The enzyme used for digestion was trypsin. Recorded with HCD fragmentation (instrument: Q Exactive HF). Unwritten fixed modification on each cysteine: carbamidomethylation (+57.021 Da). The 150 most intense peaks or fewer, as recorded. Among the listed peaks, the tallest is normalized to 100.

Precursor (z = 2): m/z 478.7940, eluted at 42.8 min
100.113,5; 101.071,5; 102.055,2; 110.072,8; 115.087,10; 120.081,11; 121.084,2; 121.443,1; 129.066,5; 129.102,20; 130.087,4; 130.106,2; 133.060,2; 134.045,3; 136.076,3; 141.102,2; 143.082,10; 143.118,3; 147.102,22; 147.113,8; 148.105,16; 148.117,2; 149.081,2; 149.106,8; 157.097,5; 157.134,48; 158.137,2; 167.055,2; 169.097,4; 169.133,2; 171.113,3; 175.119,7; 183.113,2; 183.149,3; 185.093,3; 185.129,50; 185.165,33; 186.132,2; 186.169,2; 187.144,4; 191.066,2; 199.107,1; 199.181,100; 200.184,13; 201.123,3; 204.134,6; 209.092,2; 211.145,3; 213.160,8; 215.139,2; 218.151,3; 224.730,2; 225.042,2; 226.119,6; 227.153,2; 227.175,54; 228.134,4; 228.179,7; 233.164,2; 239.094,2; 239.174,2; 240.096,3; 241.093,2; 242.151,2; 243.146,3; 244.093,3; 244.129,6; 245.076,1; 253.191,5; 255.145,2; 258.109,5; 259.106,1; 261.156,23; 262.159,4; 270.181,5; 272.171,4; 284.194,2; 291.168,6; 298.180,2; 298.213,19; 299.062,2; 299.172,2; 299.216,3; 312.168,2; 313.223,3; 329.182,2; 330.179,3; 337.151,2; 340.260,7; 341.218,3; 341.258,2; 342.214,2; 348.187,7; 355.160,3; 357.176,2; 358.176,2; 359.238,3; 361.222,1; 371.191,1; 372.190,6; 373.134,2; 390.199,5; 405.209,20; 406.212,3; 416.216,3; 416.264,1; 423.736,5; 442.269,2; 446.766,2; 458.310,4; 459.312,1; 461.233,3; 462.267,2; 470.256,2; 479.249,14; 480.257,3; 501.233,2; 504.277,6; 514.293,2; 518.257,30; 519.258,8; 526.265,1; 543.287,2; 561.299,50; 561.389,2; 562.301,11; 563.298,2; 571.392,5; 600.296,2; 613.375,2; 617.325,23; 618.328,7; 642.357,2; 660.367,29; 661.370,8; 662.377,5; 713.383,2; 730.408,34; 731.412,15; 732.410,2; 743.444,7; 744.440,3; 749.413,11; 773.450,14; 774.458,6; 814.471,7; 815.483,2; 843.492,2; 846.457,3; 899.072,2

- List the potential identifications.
  LILVGAENK
Probability correct: 99%

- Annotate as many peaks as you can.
  immonium E 102.055, y(1)-H2O 129.102, y(1)-NH3 130.087, y(1)-H2O 13C 130.106, y(1) 147.113, y(1) 13C 148.117, a(2) 199.181, a(2) 13C 200.184, b(2) 227.175, int. VGA 228.134, b(2) 13C 228.179, int. GAE-H2O 240.096, y(2)-H2O 243.146, y(2)-NH3 244.129, int. GAE 258.109, y(2) 261.156, y(2) 13C 262.159, int. LVG 270.181, b(3) 340.260, int. LVGA 341.218, int. VGAE 357.176, y(3)-H2O 372.190, y(3) 390.199, y(4) 461.233, y(5)-NH3 501.233, y(5) 518.257, y(5) 13C 519.258, y(6)-NH3 600.296, y(6) 617.325, y(6) 13C 618.328, y(7)-NH3 713.383, y(7) 730.408, y(7) 13C 731.412, y(7) 13C2 732.410, y(8) 843.492

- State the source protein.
  Dynein axonemal heavy chain 7 (CHLRE_02g141606v5, A0A2K3E486), residues 3258 to 3266 (shared; other genes: 1).

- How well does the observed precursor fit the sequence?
  Expected m/z 478.7924; deviation +3.4 ppm.